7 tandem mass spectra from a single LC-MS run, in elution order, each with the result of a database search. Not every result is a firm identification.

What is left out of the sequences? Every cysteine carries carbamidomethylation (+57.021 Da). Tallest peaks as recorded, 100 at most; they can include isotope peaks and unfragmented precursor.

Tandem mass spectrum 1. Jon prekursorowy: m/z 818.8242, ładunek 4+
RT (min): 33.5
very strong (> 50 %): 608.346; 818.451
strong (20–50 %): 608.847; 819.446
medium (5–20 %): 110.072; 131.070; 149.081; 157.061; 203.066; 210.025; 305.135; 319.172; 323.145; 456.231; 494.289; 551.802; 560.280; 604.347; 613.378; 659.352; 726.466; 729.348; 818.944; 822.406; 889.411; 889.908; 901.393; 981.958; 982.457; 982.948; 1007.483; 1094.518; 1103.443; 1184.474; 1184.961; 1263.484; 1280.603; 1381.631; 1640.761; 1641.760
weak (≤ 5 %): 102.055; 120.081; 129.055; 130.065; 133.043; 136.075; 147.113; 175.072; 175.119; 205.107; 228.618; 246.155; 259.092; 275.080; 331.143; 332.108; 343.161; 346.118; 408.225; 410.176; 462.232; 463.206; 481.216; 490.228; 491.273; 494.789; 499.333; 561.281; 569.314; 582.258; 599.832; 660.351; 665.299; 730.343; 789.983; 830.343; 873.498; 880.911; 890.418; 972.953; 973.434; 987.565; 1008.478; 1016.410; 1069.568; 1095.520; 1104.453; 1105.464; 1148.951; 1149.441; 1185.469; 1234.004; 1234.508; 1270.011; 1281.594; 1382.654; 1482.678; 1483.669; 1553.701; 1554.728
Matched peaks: 175.119 (y1 +R), 319.172 (y3 +GS), 456.231 (y4 +H), 228.618 (y4++), 569.314 (y5 +I), 729.348 (y6 +C), 901.393 (y8 +GN(+0.98)), 1016.410 (y9 +D), 1103.443 (y10 +S), 1263.484 (y11 +C), 1148.951 (y19++), 1184.474 (y20++ +A), 789.983 (y20+++), 1234.004 (y21++ +V), 203.066 (b2 +SD), 332.108 (b3 +E), 175.072 (a2), 331.143 (int. CAV), 346.118 (int. NCA), 102.055 (imm. E), 110.072 (imm. H), 120.081 (imm. F), 133.043 (imm. C(cam)), 1104.453 (y10 M+1), 1234.508 (y21++ M+1)
Ranked matches:
1) SDEENCAVATCRPDEFQCSDGN(+0.98)CIHGSR - secure

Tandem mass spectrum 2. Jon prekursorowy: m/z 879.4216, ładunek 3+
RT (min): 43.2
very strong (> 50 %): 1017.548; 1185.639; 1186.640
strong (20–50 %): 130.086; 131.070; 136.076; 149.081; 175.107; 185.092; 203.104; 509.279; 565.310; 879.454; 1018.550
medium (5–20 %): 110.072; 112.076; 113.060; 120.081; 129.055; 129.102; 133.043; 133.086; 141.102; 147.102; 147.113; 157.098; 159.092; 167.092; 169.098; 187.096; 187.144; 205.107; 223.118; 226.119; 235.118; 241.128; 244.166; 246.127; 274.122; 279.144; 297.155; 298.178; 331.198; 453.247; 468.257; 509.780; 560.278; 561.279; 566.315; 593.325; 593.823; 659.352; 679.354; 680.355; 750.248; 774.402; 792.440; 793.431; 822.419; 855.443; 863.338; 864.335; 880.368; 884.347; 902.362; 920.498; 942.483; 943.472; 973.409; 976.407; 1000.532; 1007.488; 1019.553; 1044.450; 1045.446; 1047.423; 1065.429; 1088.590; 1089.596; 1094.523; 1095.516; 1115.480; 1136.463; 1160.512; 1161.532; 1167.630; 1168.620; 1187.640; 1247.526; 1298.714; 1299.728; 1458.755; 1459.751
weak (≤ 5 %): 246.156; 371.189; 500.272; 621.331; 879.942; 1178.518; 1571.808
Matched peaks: 147.113 (y1 +K), 244.166 (y2 +P), 331.198 (y3 +S), 468.257 (y4 +H), 565.310 (y5 +P), 679.354 (y6 +N), 792.440 (y7 +I), 920.498 (y8 +Q), 1017.548 (y9 +P), 509.279 (y9++), 1088.590 (y10 +A), 1185.639 (y11 +P), 593.325 (y11++), 1298.714 (y12 +L), 1458.755 (y13 +C), 203.104 (b2 +TT), 902.362 (b9), 1065.429 (b10 +Y), 1178.518 (b11 +L), 129.102 (y1-H2O), 130.086 (y1-NH3), 157.098 (y3-H2O++), 226.119 (y4-NH3++), 500.272 (y9-H2O++), 1167.630 (y11-H2O), 1168.620 (y11-NH3), 185.092 (b2-H2O), 298.178 (b3-H2O), 1047.423 (b10-H2O), 1160.512 (b11-H2O), 175.107 (a2), 141.102 (int. PA-CO), 169.098 (int. PA), 235.118 (int. PH), 246.127 (int. LC-CO), 274.122 (int. LC), 297.155 (int. APQ), 453.247 (int. PQIN), 110.072 (imm. H), 133.043 (imm. C(cam)), 136.076 (imm. Y), 509.780 (y9++ M+1), 566.315 (y5 M+1), 593.823 (y11++ M+1), 680.355 (y6 M+1), 1018.550 (y9 M+1), 1019.553 (y9 M+2), 1089.596 (y10 M+1), 1186.640 (y11 M+1), 1187.640 (y11 M+2), 1299.728 (y12 M+1), 1459.751 (y13 M+1)
Ranked matches:
1) TTLSN(-17.03)GGCQYLCLPAPQINPHSPK - uncertain
2) TTLSNGGCQ(-17.03)YLCLPAPQINPHSPK - outside chance

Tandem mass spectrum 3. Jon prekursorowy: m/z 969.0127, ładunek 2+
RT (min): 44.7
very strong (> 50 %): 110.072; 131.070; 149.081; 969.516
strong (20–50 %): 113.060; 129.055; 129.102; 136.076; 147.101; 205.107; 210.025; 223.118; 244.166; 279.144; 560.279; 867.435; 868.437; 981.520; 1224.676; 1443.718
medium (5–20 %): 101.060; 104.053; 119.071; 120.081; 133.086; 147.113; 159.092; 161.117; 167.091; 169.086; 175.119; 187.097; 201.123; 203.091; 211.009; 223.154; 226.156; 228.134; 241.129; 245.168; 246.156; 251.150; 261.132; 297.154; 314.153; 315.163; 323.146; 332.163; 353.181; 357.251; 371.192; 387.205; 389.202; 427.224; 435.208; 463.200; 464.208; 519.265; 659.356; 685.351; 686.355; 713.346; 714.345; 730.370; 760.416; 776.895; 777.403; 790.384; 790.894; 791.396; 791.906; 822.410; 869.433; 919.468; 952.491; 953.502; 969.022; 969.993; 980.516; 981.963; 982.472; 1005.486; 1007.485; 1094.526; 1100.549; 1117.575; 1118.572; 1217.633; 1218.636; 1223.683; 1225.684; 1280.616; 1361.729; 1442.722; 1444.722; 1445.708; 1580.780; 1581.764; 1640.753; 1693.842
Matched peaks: 147.113 (y1 +K), 244.166 (y2 +P), 357.251 (y3 +I), 1223.683 (y11), 201.123 (b2 +LS), 332.163 (b3 +M), 463.200 (b4 +M), 713.346 (b6 +IH), 952.491 (b9 +PAA), 1442.722 (b13), 790.384 (b14++ +H), 129.102 (y1-H2O), 226.156 (y2-H2O), 314.153 (b3-H2O), 435.208 (a4), 685.351 (a6), 387.205 (int. PAAF), 104.053 (imm. M), 110.072 (imm. H), 120.081 (imm. F), 245.168 (y2 M+1), 686.355 (a6 M+1), 714.345 (b6 M+1), 953.502 (b9 M+1), 1224.676 (y11 M+1), 1225.684 (y11 M+2), 1443.718 (b13 M+1), 1444.722 (b13 M+2)
Ranked matches:
1) LSMMIHPAAFTLEHIPK at M+1 - secure

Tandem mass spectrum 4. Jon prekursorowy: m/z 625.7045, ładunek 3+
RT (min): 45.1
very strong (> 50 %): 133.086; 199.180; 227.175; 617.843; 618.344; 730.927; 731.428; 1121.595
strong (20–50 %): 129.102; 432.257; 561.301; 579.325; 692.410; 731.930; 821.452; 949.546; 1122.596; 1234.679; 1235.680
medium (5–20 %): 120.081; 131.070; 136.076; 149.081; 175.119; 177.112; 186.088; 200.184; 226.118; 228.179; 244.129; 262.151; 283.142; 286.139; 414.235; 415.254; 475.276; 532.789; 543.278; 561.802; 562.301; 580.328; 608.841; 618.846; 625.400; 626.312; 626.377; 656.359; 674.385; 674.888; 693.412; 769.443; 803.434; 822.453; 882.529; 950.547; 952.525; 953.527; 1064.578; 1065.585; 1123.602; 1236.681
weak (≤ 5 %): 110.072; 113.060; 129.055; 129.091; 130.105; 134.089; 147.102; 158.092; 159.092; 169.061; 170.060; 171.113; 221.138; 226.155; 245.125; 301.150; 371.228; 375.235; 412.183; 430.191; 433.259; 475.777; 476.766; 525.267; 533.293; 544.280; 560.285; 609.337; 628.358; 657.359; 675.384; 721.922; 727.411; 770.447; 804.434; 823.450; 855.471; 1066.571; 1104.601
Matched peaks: 1234.679 (y11), 617.843 (y11++), 227.175 (b2 +LI), 769.443 (b7), 882.529 (b8 +I), 721.922 (b13++), 129.102 (y1-H2O), 244.129 (y2-H2O), 414.235 (y4-H2O), 608.841 (y11-H2O++), 199.180 (a2), 286.139 (int. IGD), 301.150 (int. GDK), 371.228 (int. KEI), 430.191 (int. GDKE), 120.081 (imm. F), 130.105 (y1-H2O M+1), 200.184 (a2 M+1), 228.179 (b2 M+1), 618.344 (y11++ M+1), 618.846 (y11++ M+2), 770.447 (b7 M+1), 1235.680 (y11 M+1), 1236.681 (y11 M+2)
Ranked matches:
1) LIIGDKEIFGISRGIDK at M+1 - probable

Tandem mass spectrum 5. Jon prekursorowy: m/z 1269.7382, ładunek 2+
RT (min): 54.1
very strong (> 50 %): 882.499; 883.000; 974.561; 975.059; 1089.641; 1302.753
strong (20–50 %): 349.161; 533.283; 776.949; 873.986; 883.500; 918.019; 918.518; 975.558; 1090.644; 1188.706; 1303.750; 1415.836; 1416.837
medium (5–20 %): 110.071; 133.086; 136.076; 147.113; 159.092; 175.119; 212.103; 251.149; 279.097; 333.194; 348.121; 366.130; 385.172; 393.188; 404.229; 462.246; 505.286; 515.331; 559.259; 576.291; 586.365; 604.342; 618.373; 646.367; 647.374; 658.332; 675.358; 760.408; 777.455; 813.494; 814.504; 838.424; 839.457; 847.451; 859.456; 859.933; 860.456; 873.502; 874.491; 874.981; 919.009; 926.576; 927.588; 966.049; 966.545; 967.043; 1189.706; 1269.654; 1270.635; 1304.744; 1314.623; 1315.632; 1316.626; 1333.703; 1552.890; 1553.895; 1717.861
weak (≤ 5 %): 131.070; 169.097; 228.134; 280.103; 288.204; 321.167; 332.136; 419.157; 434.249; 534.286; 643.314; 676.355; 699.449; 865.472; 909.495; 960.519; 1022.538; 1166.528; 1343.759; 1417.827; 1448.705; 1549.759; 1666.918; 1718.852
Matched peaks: 175.119 (y1 +R), 288.204 (y2 +I), 515.331 (y4 +NL), 586.365 (y5 +A), 699.449 (y6 +L), 813.494 (y7 +N), 926.576 (y8 +I), 1089.641 (y9 +Y), 1188.706 (y10 +V), 1302.753 (y11 +N), 1415.836 (y12 +L), 1552.890 (y13 +H), 776.949 (y13++), 1666.918 (y14 +N), 882.499 (y15++ +P), 918.019 (y16++ +A), 974.561 (y17++ +I), 873.986 (y15-NH3++), 909.495 (y16-NH3++), 966.049 (y17-NH3++), 169.097 (int. AP), 212.103 (int. PN), 228.134 (int. LN), 251.149 (int. HL), 349.161 (int. PNH), 462.246 (int. YAAR), 576.291 (int. PNHLN), 675.358 (int. PNHLNV), 110.071 (imm. H), 136.076 (imm. Y), 676.355 (int. PNHLNV M+1), 777.455 (y13++ M+1), 814.504 (y7 M+1), 874.491 (y15-NH3++ M+1), 883.000 (y15++ M+1), 883.500 (y15++ M+2), 918.518 (y16++ M+1), 966.545 (y17-NH3++ M+1), 967.043 (y17-NH3++ M+2), 975.059 (y17++ M+1), 975.558 (y17++ M+2), 1090.644 (y9 M+1), 1189.706 (y10 M+1), 1303.750 (y11 M+1), 1304.744 (y11 M+2), 1416.837 (y12 M+1), 1553.895 (y13 M+1)
Ranked matches:
1) KYAARIAPNHLNVYINLANLIR at M+1 - probable

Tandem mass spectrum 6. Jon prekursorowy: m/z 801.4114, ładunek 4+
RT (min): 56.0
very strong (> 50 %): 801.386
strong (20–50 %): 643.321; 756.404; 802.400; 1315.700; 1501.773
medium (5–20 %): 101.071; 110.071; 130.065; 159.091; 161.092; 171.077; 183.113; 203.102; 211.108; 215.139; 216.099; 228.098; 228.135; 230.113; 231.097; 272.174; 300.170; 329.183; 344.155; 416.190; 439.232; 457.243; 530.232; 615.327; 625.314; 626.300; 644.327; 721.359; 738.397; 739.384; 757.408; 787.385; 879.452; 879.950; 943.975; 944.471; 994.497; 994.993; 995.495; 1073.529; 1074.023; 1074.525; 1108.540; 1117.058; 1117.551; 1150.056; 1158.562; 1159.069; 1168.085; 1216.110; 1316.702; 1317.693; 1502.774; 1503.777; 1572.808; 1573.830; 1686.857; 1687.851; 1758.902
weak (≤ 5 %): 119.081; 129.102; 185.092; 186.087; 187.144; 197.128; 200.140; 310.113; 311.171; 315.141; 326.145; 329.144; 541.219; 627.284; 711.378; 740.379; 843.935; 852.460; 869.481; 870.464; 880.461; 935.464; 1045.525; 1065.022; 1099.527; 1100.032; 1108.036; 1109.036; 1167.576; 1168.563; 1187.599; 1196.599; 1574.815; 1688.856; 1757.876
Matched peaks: 787.385 (y7), 1187.599 (y11), 1315.700 (y12 +K), 439.232 (y12+++), 1501.773 (y13 +W), 1572.808 (y14 +A), 1686.857 (y15 +N), 843.935 (y15++), 1757.876 (y16 +A), 879.452 (y16++), 943.975 (y17++ +E), 994.497 (y18++ +T), 1073.529 (y20++ +GT), 1117.058 (y21++ +S), 1167.576 (y22++ +T), 228.135 (b2 +IN), 329.183 (b3 +T), 457.243 (b4 +Q), 643.321 (b5 +W), 756.404 (b6 +L), 869.481 (b7 +L), 129.102 (y1-H2O), 870.464 (y16-H2O++), 935.464 (y17-NH3++), 1065.022 (y20-NH3++), 1108.036 (y21-H2O++), 1108.540 (y21-NH3++), 1158.562 (y22-H2O++), 211.108 (b2-NH3), 311.171 (b3-H2O), 625.314 (b5-H2O), 626.300 (b5-NH3), 738.397 (b6-H2O), 739.384 (b6-NH3), 852.460 (b7-NH3), 200.140 (a2), 615.327 (a5), 185.092 (int. TT-H2O), 186.087 (int. AN), 187.144 (int. LT-CO), 197.128 (int. LT-H2O), 203.102 (int. TT), 215.139 (int. LT), 216.099 (int. NT), 230.113 (int. TQ), 231.097 (int. TE), 272.174 (int. WL-CO), 300.170 (int. WL), 310.113 (int. GHD), 326.145 (int. NTQ-H2O), 344.155 (int. NTQ), 416.190 (int. TQW), 530.232 (int. NTQW), 101.071 (imm. Q), 110.071 (imm. H), 159.091 (imm. W), 644.327 (b5 M+1), 757.408 (b6 M+1), 879.950 (y16++ M+1), 944.471 (y17++ M+1), 994.993 (y18++ M+1), 995.495 (y18++ M+2), 1074.023 (y20++ M+1), 1074.525 (y20++ M+2), 1109.036 (y21-NH3++ M+1), 1117.551 (y21++ M+1), 1159.069 (y22-H2O++ M+1), 1168.085 (y22++ M+1), 1316.702 (y12 M+1), 1502.774 (y13 M+1), 1503.777 (y13 M+2), 1687.851 (y15 M+1), 1688.856 (y15 M+2)
Ranked matches:
1) INTQWLLTSGTTEANAWKSTLVGHDTFT(-18.01)K - uncertain
2) INTQWLLTSGTTEANAWKSTLVGHD(-18.01)TFTK - outside chance
3) INTQWLLTSGTTEANAWKSTLVGHDT(-18.01)FTK - outside chance

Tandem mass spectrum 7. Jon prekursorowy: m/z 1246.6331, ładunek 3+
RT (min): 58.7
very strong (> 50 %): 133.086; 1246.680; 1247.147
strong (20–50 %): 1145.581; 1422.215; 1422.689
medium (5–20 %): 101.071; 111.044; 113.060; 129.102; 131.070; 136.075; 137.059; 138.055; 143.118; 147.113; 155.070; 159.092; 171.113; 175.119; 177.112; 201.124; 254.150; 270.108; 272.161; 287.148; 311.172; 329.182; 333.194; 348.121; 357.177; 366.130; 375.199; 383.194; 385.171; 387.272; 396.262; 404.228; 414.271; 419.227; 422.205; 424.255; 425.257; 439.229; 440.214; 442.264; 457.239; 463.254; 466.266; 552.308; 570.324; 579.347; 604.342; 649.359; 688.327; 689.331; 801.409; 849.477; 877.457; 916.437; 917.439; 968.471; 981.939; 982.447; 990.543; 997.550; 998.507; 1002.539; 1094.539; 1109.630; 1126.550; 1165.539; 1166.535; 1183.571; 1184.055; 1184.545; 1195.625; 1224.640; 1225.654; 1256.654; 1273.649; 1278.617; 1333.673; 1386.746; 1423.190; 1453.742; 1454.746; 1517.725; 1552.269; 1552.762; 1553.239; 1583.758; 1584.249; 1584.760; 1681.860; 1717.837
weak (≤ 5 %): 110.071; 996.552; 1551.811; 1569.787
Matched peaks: 175.119 (y1 +R), 387.272 (y3 +VL), 649.359 (y5 +FD), 849.477 (y7 +SL), 996.552 (y8 +F), 1109.630 (y9 +I), 1224.640 (y10 +D), 1454.746 (y12 +TQ(+0.98)), 1569.787 (y13 +D), 1126.550 (y19++), 1183.571 (y20++ +N), 1583.758 (y28++), 272.161 (b3 +GTL), 329.182 (b4 +G), 442.264 (b5 +L), 570.324 (b6 +Q), 254.150 (b3-H2O), 311.172 (b4-H2O), 424.255 (b5-H2O), 552.308 (b6-H2O), 414.271 (a5), 270.108 (int. PGD), 419.227 (int. SALF), 101.071 (imm. Q), 110.071 (imm. H), 425.257 (b5-H2O M+1), 997.550 (y8 M+1), 1225.654 (y10 M+1), 1584.249 (y28++ M+1), 1584.760 (y28++ M+2)
Ranked matches:
1) GTLGLQPGDSALFINGLHM(+15.99)DLDTQ(+0.98)DIFSLFDVLR at M+2 - favoured
2) GTLGLQPGDSALFIN(+0.98)GLHM(+15.99)DLDTQDIFSLFDVLR at M+2 - outside chance
3) GTLGLQP(+15.99)GDSALFINGLHMDLDTQDIFSLFDVLR at M+3 - outside chance

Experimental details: This one is from Homo sapiens. Recorded for this sample: material: cultured cells incubated with human plasma; treatment: human plasma and biotin (TurboID proximity labeling); extract: streptavidin pull-down of biotinylated proteins. Digestion was done with trypsin. MS/MS on Q Exactive, fragmentation by HCD.